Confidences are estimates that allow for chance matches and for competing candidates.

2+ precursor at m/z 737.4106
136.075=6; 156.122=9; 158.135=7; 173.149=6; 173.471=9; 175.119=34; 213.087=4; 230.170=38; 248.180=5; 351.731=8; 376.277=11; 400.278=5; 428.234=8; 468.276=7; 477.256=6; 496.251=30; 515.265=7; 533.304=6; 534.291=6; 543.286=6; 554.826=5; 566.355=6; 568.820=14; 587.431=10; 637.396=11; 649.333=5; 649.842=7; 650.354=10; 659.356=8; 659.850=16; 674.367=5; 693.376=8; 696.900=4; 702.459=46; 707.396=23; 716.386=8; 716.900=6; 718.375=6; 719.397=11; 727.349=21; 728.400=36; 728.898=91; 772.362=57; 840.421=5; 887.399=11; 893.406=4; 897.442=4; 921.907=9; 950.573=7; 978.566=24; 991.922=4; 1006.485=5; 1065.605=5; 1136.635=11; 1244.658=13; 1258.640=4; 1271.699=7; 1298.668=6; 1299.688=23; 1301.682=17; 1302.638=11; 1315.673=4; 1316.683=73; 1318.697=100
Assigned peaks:
  175.119 y1+
  496.251 y4+
  772.362 y6+
  887.399 y7+
  587.431 b1+
  702.459 b2+
  978.566 b4+
  1065.605 b5+
  533.304 b5++
  1136.635 b6+
  568.820 b6++
  1299.688 b7+
  650.354 b7++
  950.573 a4+
  1271.699 a7+
  728.400 precursor-H2O++
  728.898 precursor-NH3++
  136.075 Imm-Y
  230.170 tag ion
Candidates:
* [TMT6plex]-K[TMT6plex]DFESAYR: highly likely
Chemical formula: C61[13C]8H106N14[15N]2O19
Calculated mass: 1472.8029 Da
Share of listed intensity explained: 48%
Backbone bonds with an ion: 6 of 7
Species: Chlamydomonas reinhardtii
Measured neutral mass: 1472.807 Da
Stretches of unproven order: F3-E4

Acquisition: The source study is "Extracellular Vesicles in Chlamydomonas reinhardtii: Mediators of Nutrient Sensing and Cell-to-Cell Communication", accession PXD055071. The sample under study is from Chlamydomonas reinhardtii. The sample: material: extracellular vesicles from culture medium. Peptides were produced with trypsin as the protease. Instrument: Orbitrap Fusion (fragmentation by HCD).